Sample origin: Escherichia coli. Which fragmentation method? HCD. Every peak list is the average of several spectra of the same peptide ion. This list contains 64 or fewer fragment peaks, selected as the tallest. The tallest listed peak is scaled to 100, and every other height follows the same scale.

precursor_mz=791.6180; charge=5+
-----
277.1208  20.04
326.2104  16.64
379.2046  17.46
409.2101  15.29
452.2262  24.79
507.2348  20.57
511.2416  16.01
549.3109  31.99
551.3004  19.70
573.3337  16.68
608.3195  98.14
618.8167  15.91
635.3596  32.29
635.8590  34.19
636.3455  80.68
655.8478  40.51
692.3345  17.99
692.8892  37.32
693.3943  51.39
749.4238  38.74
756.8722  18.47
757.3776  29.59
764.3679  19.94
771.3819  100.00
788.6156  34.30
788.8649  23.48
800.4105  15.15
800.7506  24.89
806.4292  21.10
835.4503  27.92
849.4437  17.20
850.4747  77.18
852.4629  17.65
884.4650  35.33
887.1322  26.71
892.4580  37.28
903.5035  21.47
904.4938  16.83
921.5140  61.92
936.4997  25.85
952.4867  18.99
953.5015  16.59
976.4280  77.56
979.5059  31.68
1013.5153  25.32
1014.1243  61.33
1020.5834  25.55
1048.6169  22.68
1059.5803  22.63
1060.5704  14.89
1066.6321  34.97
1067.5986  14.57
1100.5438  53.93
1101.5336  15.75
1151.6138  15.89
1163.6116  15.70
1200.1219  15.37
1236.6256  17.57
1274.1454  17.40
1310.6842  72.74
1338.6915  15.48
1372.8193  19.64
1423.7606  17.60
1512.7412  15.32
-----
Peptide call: E[Glu->pyro-Glu]EPQTKKPLQSGDRVIALVN[Deamidated]N[Deamidated]LGATPLSELYGVYNR
Conf.: 85%
Modified residues: cyclisation to pyroglutamate on E1, deamidation on N20 and deamidation on N21 | Chemical formula: C175H281N47O57 | Monoisotopic mass: 3953.0534 Da | Matched intensity: 30% | Cleavages seen: 10 of 35
What each peak is: y3 at 452.2262; y4 at 551.3004; y5 at 608.3195; y6 at 771.3819; y7 at 884.4650; y8 at 1013.5153; y9 at 1100.5438; y11 at 1310.6842; y11++ at 655.8478; y32+++ at 1163.6116; b21++ at 1151.6138; b17-H2O++ at 921.5140; y9 isotope at 1101.5336